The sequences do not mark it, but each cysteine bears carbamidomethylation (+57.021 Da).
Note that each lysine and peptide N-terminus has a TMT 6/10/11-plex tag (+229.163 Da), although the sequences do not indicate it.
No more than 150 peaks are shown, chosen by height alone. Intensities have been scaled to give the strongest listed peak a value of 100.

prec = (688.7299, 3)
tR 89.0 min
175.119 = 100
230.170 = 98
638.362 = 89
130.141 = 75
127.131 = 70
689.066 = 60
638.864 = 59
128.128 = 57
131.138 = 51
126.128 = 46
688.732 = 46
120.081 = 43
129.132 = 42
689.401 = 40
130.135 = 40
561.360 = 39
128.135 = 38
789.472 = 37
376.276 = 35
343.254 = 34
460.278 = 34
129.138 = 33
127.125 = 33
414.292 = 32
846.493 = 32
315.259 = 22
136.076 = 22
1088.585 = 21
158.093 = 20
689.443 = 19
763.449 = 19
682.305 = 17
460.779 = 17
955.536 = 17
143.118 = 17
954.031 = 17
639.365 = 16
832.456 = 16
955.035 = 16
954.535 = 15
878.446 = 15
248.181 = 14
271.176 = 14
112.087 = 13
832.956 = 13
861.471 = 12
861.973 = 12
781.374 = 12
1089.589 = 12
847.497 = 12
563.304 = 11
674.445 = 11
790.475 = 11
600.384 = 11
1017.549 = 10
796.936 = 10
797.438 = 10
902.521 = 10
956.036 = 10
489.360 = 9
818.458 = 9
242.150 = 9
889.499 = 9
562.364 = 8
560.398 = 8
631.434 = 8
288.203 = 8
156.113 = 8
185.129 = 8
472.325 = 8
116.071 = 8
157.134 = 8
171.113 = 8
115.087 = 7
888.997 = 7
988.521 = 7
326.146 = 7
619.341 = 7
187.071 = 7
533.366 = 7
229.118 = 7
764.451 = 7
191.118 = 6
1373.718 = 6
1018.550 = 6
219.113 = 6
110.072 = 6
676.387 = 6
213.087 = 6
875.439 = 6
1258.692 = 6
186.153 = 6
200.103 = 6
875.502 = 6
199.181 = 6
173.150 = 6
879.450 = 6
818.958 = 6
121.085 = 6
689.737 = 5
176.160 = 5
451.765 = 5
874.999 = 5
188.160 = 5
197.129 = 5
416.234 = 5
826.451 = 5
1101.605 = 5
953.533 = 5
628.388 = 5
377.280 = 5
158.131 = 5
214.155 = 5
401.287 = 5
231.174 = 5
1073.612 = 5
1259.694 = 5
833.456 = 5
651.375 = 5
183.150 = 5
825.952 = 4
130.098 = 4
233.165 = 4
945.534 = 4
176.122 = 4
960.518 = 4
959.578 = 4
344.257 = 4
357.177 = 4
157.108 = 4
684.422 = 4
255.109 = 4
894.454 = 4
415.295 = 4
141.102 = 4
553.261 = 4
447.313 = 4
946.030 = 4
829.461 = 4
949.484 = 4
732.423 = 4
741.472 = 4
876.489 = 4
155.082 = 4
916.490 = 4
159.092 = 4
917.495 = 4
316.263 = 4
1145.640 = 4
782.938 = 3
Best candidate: IAFLDGIADRYQALLR, secure
Formula: C92[13C]4H155N24[15N]O25
Monoisotopic mass: 2063.1730 Da
Precursor mass error: -2.5 ppm
Share of listed intensity explained: 79%
Backbone bonds with an ion: 14 of 15
Species: Synechococcus elongatus
Fragment annotation:
* 175.119 = y1
* 288.203 = y2
* 401.287 = y3
* 472.325 = y4
* 600.384 = y5
* 763.449 = y6
* 460.278 = y7²⁺
* 638.362 = y11²⁺
* 825.952 = y14²⁺
* 861.471 = y15²⁺
* 343.254 = b1
* 414.292 = b2
* 561.360 = b3
* 674.445 = b4
* 789.472 = b5
* 846.493 = b6
* 959.578 = b7
* 1145.640 = b9
* 651.375 = b10²⁺
* 796.936 = b12²⁺
* 832.456 = b13²⁺
* 888.997 = b14²⁺
* 945.534 = b15²⁺
* 157.108 = y1-H2O
* 158.093 = y1-NH3
* 271.176 = y2-NH3
* 902.521 = y7-NH3
* 451.765 = y7-NH3²⁺
* 1017.549 = y8-NH3
* 1088.585 = y9-NH3
* 1258.692 = y11-NH3
* 1373.718 = y12-NH3
* 315.259 = a1
* 533.366 = a3
* 688.732 = precursor³⁺
* 143.118 = internal GI-CO
* 157.134 = internal IA-CO
* 171.113 = internal GI
* 185.129 = internal IA
* 187.071 = internal AD
* 191.118 = internal AF-CO
* 200.103 = internal QA
* 219.113 = internal AF
* 229.118 = internal LD
* 242.150 = internal GIA
* 357.177 = internal DGIA
* 112.087 = R-NH3 immonium
* 120.081 = F immonium
* 136.076 = Y immonium
* 230.170 = whole tag
* 126.128 = tag reporter
* 127.125 = tag reporter
* 127.131 = tag reporter
* 128.128 = tag reporter
* 128.135 = tag reporter
* 129.132 = tag reporter
* 129.138 = tag reporter
* 130.135 = tag reporter
* 130.141 = tag reporter
* 131.138 = tag reporter
* 121.085 = F immonium iso1
* 176.122 = y1 iso1
* 231.174 = whole tag iso1
* 316.263 = a1 iso1
* 344.257 = b1 iso1
* 415.295 = b2 iso1
* 460.779 = y7²⁺ iso1
* 562.364 = b3 iso1
* 638.864 = y11²⁺ iso1
* 639.365 = y11²⁺ iso2
* 689.066 = precursor³⁺ iso1
* 689.401 = precursor³⁺ iso2
* 689.737 = precursor³⁺ iso3
* 764.451 = y6 iso1
* 790.475 = b5 iso1
* 797.438 = b12²⁺ iso1
* 826.451 = y14²⁺ iso1
* 832.956 = b13²⁺ iso1
* 833.456 = b13²⁺ iso2
* 847.497 = b6 iso1
* 861.973 = y15²⁺ iso1
* 889.499 = b14²⁺ iso1
* 946.030 = b15²⁺ iso1
* 1018.550 = y8-NH3 iso1
* 1089.589 = y9-NH3 iso1
* 1259.694 = y11-NH3 iso1

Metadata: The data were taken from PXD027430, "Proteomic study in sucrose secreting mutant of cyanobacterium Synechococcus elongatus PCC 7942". The origin of the sample is Synechococcus elongatus PCC 7942 = FACHB-805. The digest was prepared with trypsin. For these measurements the instrument was Q Exactive HF.